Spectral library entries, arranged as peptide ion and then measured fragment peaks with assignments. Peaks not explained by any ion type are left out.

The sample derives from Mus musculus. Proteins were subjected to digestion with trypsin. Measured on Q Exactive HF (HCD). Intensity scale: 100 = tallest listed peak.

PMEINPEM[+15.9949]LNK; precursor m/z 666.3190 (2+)
102.055 60 immonium E
129.102 49 y1-18
147.113 37 y1
201.105 95 a2
229.100 71 b2
358.143 100 b3
683.375 38 y6-64
747.370 63 y6
861.416 38 y7
1103.531 33 y9
Posterior probability: 0.95

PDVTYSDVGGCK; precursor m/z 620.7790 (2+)
129.102 29 y1-18
130.086 21 y1-17
147.113 35 y1
173.129 21 VT-28 internal
185.092 21 a2
201.124 11 VT internal
213.087 100 b2
312.156 26 b3
364.165 24 y4
463.234 23 y5
578.260 11 y6
665.291 28 y7
828.353 31 y8
929.404 45 y9
1028.474 23 y10
1143.495 26 y11
Posterior probability: 0.99

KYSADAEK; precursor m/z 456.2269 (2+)
102.055 26 immonium E
129.102 96 y1-18
130.086 90 y1-17
136.076 27 immonium Y
147.113 100 y1
258.144 29 y2-18
276.156 17 y2
347.192 30 y3
450.236 19 b4
547.253 15 b5-18
565.262 66 b5
636.298 25 b6
Posterior probability: 0.95

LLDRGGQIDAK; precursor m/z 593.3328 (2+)
129.102 47 y1-18
130.086 25 y1-17
147.113 47 y1
199.181 17 a2
200.139 11 y2-18
201.123 7 y2-17
218.150 82 y2
227.175 6 b2
333.177 15 y3
422.735 7 y8^2+
446.259 4 y4
484.762 7 b9^2+
536.791 6 y10^2+
584.331 8 p-18^2+
584.821 6 p-17^2+
740.405 23 b7
825.497 13 a8
853.487 9 b8
959.499 4 y9
968.515 100 b9
1039.552 17 b10
Posterior probability: 0.99

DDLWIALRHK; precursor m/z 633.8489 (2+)
110.072 42 immonium H
129.102 44 y1-18
130.086 32 y1-17
147.113 62 y1
159.092 85 immonium W
231.061 17 b2
316.149 13 a3
344.145 45 b3
440.275 14 y3
462.282 21 y7^2+
518.822 16 y8^2+
530.224 31 b4
553.357 19 y4
624.393 82 y5
737.478 100 y6
923.556 41 y7
Posterior probability: 0.99